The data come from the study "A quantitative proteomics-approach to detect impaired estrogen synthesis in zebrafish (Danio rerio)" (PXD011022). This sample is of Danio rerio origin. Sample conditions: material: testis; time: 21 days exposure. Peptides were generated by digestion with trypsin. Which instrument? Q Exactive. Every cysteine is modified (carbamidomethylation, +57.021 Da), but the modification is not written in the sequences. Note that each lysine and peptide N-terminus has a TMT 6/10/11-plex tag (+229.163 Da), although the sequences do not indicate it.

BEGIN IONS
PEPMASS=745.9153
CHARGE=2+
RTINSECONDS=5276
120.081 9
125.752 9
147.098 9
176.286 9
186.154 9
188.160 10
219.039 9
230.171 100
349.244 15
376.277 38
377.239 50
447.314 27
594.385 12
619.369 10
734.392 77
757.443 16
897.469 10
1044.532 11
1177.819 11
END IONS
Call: FLEDYFAK (99%)
PTMs: only the fixed ones
Calculated monoisotopic mass: 1489.8223 Da
Cleavages seen: 6 of 7
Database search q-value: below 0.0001
Protein: Protein disulfide-isomerase (pdia7, Q6NXB9)
Precursor neutral mass: 1489.816 Da
Fragment annotation: 120.081 imm(F); 230.171 intact tag; 349.244 a1; 376.277 y1; 377.239 b1; 447.314 y2; 594.385 y3; 619.369 b3; 734.392 b4; 757.443 y4; 897.469 b5; 1044.532 b6